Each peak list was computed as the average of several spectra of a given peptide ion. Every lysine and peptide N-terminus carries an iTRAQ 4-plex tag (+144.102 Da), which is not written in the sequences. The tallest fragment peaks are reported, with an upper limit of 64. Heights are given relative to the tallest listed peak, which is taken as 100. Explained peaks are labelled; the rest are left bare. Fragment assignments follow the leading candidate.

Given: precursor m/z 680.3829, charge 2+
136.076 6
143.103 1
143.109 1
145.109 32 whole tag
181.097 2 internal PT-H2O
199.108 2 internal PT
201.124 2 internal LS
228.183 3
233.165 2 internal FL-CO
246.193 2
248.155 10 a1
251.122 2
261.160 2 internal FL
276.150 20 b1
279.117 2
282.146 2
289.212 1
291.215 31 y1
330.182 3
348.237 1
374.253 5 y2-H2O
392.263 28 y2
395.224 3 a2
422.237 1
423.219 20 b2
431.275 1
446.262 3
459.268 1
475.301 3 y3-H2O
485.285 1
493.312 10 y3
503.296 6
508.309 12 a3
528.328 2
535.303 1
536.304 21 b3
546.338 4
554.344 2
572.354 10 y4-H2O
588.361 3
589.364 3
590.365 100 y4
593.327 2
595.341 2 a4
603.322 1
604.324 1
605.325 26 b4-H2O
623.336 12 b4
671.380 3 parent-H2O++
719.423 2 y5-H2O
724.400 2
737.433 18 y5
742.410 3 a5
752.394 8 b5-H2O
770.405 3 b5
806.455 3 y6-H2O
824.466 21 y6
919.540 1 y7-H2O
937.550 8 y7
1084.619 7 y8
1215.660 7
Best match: MFLSFPTTK - 99%
Calculated mass: 1358.7512 Da; Explained intensity: 87%; Order taken from the database: none

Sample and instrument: The origin of the sample is Plasmodium falciparum. For these spectra the fragmentation method was HCD.